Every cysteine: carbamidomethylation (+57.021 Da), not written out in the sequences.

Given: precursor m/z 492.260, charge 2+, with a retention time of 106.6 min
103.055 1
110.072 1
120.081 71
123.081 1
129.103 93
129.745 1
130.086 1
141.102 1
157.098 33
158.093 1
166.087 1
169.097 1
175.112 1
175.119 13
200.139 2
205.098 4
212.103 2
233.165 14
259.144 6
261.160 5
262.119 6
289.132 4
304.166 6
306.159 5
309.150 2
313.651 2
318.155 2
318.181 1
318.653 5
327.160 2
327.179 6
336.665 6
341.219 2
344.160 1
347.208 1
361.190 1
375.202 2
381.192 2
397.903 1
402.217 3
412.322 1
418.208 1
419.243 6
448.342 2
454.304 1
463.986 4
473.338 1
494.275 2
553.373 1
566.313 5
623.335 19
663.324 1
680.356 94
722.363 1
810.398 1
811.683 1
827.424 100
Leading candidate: (carb)-IFGGFLMR
Reliability: secure, 99%
Lower-ranked matches: none
PTMs: carbamylation on the N-terminus; Elemental formula: C46H70N12O10S; Explained intensity: 88%; Cleavages seen: 7 of 7; Taxon: Homo sapiens; Neutral mass: 982.505 Da
Peak labels:
imm. F 120.081
a1 129.103
b1 157.098
y1-NH3 158.093
y1 175.119
int. FG 205.098
int. FL-CO 233.165
int. FL 261.160
int. FGG 262.119
y2-NH3 289.132
b2 304.166
y2 306.159
int. GFL 318.181
b3 361.190
int. GGFL 375.202
y3-NH3 402.217
b4 418.208
y3 419.243
y4 566.313
y5 623.335
y6-NH3 663.324
y6 680.356
y7-NH3 810.398
y7 827.424

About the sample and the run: The analysed material came from Homo sapiens. Conditions of this sample: material: kidney tissue; method: LC-MS/MS, Q Exactive HF. Protein cleavage by trypsin. Precursors were fragmented using HCD.